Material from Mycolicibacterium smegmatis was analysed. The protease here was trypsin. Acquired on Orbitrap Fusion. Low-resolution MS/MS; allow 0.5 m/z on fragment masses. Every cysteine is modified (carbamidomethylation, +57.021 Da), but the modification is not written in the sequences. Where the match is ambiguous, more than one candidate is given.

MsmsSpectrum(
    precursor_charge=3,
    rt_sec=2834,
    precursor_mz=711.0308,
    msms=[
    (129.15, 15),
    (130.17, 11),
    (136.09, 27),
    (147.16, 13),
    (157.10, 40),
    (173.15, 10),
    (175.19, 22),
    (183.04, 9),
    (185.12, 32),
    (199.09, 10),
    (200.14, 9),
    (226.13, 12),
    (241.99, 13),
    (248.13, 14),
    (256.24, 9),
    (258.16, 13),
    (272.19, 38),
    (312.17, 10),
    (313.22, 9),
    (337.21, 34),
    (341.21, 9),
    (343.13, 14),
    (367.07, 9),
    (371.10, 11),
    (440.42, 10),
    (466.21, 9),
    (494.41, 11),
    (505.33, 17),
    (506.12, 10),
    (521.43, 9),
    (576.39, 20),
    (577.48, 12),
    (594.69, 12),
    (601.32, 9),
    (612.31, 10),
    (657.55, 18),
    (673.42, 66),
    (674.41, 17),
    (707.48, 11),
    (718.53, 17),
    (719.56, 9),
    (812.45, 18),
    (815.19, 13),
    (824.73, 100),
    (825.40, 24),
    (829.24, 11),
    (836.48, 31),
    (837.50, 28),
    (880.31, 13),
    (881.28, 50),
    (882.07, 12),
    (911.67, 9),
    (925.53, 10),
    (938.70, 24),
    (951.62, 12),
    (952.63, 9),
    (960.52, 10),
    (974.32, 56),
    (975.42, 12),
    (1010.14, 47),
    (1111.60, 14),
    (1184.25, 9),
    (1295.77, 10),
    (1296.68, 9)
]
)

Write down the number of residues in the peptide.
21 residues.

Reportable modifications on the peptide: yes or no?
The answer is no.

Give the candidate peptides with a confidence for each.
  IAADLPDRTAGVDYPAGTTAR (99%)

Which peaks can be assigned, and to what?
imm Y (136.09), a2 or y1-H2O (157.10), y1 (175.19), b2 (185.12), b3 (256.24), y7++ (337.21), b4 (371.10), y5 (505.33), y6 (576.39), y7 (673.42), y7 13C (674.41), y14++ (718.53), y16++ (824.73), y8 (836.48), y17++ (881.28), a9 (925.53), y18++ (938.70), y9 (951.62), y9 13C (952.63), y19++ (974.32), b13 (1295.77), b13 13C (1296.68)